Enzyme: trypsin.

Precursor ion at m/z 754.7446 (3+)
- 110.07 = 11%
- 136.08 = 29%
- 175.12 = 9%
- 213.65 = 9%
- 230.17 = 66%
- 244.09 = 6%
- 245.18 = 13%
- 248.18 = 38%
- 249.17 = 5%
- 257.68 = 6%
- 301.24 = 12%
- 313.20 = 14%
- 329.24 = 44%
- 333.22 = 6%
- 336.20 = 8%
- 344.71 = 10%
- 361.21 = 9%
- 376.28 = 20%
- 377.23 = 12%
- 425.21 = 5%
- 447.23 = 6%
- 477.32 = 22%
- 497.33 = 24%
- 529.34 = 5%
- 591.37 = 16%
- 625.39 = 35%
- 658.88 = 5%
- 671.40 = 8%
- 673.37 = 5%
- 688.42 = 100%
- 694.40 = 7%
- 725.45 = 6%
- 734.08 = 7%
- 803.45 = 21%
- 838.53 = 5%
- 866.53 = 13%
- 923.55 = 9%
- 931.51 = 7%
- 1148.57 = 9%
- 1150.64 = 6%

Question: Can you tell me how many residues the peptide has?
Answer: The peptide is 17 residues long.

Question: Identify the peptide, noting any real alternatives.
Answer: [TMT6plex]-VPAQQLGTGSYQDPNTK[TMT6plex]
Chance of being right: 99%

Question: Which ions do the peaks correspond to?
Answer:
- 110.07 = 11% none
- 136.08 = 29% immonium Y
- 175.12 = 9% none
- 213.65 = 9% none
- 230.17 = 66% whole tag
- 244.09 = 6% int QD
- 245.18 = 13% none
- 248.18 = 38% none
- 249.17 = 5% none
- 257.68 = 6% none
- 301.24 = 12% a1
- 313.20 = 14% none
- 329.24 = 44% b1
- 333.22 = 6% none
- 336.20 = 8% y4-NH3^2
- 344.71 = 10% y4^2
- 361.21 = 9% none
- 376.28 = 20% y1
- 377.23 = 12% none
- 425.21 = 5% int PAQQ
- 447.23 = 6% none
- 477.32 = 22% y2
- 497.33 = 24% b3
- 529.34 = 5% none
- 591.37 = 16% y3
- 625.39 = 35% b4
- 658.88 = 5% none
- 671.40 = 8% y4-NH3
- 673.37 = 5% none
- 688.42 = 100% y4
- 694.40 = 7% none
- 725.45 = 6% none
- 734.08 = 7% none
- 803.45 = 21% y5
- 838.53 = 5% a6
- 866.53 = 13% b6
- 923.55 = 9% b7
- 931.51 = 7% y6
- 1148.57 = 9% none
- 1150.64 = 6% b10-H2O

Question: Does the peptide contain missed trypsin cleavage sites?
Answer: Missed cleavages: none.

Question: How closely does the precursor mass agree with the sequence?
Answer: +2.7 ppm, based on a calculated m/z of 754.7425.

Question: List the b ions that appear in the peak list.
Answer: b1, b3, b4, b6 and b7.

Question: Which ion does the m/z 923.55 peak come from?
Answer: Ion: b7. m/z: 923.55. Corresponds to the first 7 residues (VPAQQLG), charge 1+.